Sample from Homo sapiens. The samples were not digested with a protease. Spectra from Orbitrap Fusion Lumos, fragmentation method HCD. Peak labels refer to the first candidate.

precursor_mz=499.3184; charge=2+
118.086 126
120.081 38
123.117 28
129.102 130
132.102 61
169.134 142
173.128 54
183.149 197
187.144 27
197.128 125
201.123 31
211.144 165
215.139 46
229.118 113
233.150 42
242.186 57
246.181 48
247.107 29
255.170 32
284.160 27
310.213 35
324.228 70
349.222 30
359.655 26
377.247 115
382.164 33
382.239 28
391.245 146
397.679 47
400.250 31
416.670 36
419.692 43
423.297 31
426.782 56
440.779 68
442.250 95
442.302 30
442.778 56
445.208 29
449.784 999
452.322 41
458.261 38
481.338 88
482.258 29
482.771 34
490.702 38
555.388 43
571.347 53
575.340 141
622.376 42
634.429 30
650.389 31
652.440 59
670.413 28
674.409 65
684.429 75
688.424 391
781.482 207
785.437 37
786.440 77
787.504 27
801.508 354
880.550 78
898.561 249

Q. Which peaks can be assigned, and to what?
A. 118.086 [y1]; 575.340 [y5]; 688.424 [y6]; 801.508 [y7]; 898.561 [y8]; 449.784 [y8++]; 197.128 [b2]; 310.213 [b3]; 423.297 [b4]; 880.550 [b8]; 440.779 [b8++]; 229.118 [y2-H2O]; 670.413 [y6-H2O]; 169.134 [a2]; 173.128 [int(SL-CO)]; 183.149 [int(PL-CO)]; 201.123 [int(SL)]; 211.144 [int(PL)]; 242.186 [int(LK)]; 324.228 [int(PLL)]; 442.302 [int(LLKS)]; 452.322 [int(PLLK)]; 458.261 [int(KSLE)]; 652.440 [int(PLLKSL)]

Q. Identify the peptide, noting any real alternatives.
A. VPLLKSLEV
Estimated probability: 99%

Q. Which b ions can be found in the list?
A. b2, b3, b4 and b8.

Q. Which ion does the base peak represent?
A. The annotation at m/z 449.784 is y8++, which stands for the last 8 residues (PLLKSLEV), charge 2+.

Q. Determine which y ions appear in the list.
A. y1, y5, y6, y7 and y8.

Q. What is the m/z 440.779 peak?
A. The ion observed at m/z 440.779 is b8++. It represents the first 8 residues (VPLLKSLE), charge 2+.